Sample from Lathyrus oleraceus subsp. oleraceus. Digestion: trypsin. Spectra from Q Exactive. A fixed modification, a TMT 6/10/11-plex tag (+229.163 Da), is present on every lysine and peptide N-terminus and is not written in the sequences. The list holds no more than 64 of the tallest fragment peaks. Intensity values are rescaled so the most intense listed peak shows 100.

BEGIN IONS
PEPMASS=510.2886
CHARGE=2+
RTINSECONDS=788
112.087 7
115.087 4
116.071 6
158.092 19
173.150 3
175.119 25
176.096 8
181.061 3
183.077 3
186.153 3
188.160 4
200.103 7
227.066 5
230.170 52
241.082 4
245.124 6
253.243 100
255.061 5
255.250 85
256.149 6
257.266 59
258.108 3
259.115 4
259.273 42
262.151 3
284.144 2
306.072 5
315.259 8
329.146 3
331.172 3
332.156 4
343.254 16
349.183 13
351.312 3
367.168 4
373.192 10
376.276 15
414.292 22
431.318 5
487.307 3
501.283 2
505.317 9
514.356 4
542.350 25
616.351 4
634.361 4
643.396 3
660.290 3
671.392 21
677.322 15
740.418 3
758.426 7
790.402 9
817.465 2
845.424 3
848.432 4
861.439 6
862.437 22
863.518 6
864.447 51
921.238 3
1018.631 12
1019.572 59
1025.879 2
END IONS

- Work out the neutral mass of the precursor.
  The expression (m/z − 1.00728) × 2 evaluates to 1018.563 Da.

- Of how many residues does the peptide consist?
  Its length is 7 residues.

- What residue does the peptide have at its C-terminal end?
  R = arginine.

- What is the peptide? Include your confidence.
  LAQESSR
Match probability: 0.99
Alternatives: none

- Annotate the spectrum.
  112.087 [imm R-NH3] | 158.092 [y1-NH3] | 175.119 [y1] | 230.170 [tag ion] | 245.124 [y2-NH3] | 262.151 [y2] | 315.259 [a1] | 329.146 [int AQE] | 331.172 [y3-H2O] | 332.156 [y3-NH3] | 343.254 [b1] | 349.183 [y3] | 414.292 [b2] | 501.283 [p-H2O++] | 514.356 [a3] | 542.350 [b3] | 643.396 [a4] | 660.290 [y6-NH3] | 671.392 [b4] | 677.322 [y6] | 740.418 [b5-H2O] | 758.426 [b5] | 1019.572 [p]